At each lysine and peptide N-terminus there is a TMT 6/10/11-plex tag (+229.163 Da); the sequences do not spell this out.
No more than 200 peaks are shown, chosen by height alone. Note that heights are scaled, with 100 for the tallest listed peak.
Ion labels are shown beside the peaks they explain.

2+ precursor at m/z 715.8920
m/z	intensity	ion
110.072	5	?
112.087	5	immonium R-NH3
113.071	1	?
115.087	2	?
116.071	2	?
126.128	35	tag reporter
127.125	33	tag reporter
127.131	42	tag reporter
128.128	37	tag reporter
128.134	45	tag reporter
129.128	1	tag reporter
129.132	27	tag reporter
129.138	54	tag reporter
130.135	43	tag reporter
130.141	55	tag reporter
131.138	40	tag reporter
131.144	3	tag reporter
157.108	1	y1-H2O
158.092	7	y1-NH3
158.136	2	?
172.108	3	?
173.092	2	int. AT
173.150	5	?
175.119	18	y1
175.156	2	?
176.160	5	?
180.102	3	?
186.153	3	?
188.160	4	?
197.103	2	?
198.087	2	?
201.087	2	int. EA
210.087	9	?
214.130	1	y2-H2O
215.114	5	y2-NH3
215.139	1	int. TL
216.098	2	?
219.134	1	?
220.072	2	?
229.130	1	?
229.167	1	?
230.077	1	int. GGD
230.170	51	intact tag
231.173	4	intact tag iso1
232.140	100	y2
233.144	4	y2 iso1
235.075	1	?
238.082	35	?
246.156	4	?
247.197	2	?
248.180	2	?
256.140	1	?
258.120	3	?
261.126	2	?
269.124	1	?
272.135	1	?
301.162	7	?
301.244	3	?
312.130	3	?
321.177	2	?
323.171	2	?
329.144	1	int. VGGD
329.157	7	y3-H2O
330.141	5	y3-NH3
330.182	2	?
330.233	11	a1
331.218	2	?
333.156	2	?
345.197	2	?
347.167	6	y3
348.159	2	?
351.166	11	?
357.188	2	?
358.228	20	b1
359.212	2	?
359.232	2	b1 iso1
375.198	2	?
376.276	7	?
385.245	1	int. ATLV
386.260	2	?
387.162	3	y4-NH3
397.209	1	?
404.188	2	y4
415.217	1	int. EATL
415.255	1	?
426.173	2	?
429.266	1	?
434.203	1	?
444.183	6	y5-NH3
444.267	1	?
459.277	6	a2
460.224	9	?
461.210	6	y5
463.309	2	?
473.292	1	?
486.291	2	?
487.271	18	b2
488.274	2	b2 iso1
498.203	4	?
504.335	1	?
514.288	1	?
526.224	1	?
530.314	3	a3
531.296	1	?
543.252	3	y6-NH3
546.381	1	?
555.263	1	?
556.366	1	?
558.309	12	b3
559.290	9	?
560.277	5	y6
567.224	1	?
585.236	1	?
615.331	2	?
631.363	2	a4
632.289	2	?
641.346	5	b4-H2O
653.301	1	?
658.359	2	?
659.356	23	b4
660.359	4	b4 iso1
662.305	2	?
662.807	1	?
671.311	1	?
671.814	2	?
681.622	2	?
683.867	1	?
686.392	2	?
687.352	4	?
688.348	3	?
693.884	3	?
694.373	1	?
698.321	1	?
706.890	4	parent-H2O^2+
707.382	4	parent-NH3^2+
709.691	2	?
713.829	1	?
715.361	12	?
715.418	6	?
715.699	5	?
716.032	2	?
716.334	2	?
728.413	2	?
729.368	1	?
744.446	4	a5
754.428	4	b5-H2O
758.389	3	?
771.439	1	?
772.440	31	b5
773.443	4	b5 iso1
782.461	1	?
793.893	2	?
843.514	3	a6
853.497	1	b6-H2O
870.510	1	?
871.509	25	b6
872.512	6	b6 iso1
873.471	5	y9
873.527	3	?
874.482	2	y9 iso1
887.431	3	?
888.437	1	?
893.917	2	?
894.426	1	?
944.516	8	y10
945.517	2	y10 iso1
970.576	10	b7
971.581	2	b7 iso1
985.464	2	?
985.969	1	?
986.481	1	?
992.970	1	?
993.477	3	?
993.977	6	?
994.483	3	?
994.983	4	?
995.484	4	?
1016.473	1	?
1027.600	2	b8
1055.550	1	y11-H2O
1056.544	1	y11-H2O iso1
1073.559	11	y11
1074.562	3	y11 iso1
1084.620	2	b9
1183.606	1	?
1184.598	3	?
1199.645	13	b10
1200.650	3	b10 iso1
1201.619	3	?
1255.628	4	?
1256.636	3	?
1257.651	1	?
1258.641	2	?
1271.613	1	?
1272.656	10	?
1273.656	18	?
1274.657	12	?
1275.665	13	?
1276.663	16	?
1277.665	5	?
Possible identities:
  QEATLVVGGDGR (confidence 99%)
Bond coverage: 11 of 11
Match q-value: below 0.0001
Organism: Equus caballus
Neutral mass: 1429.769 Da

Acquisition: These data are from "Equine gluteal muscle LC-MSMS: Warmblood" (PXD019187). The material is from Equus caballus. Sample conditions: strain: Warmblood; material: gluteus medius muscle; mixed groups: myofibrillar myopathy and control horses in one TMT10 set; extract: RIPA buffer protein extract, tryptic peptides. The proteins underwent trypsin digestion. Spectrometer: Q Exactive HF.